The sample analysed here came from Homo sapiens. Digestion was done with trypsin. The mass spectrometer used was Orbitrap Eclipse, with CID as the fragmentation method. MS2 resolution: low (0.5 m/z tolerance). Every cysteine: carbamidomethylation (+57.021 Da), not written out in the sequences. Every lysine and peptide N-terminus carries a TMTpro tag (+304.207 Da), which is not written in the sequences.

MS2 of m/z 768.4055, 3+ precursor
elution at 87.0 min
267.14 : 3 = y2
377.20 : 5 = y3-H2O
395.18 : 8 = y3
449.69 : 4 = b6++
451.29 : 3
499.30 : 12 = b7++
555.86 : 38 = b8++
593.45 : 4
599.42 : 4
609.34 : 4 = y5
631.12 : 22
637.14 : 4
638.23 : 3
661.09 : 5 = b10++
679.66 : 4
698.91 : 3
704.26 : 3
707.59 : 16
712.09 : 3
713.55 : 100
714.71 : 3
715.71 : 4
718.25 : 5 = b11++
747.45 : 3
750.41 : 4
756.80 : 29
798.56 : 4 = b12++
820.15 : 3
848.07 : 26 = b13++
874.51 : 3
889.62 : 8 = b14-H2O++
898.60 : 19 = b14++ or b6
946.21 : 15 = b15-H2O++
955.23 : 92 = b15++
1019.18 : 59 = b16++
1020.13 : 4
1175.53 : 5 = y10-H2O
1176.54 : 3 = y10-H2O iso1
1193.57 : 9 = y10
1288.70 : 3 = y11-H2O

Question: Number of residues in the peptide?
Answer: 18 residues.

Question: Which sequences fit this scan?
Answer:
1. VGADNHVLPLDCVTLQTF 0.99

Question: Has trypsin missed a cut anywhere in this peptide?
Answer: Count: 0.